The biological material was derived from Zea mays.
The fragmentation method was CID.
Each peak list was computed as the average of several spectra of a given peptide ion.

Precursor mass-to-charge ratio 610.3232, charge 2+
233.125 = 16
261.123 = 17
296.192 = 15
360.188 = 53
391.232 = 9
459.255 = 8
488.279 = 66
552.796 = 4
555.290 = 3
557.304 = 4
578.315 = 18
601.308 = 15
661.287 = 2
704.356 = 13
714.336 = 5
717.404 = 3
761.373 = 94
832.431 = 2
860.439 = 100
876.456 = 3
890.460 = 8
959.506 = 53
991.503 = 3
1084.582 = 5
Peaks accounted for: y3 +PFK at 391.232, y4 +P at 488.279, y6 +SE at 704.356, y7 +G at 761.373, y8 +V at 860.439, y9 +V at 959.506, b2 +M[+15.9949]L at 261.123, b3 +V at 360.188, b4 +V at 459.255, b3-CH4SO at 296.192, b7-H2O at 714.336, a2 at 233.125, precursor-CH4SO 2+ at 578.315, precursor-H2O 2+ at 601.308
Top candidate: M[+15.9949]LVVGSEPPFK
ID confidence: 99%
Elemental formula: C56H90N12O16S
Order taken from the database: M1-L2, S6-E7, P9-K11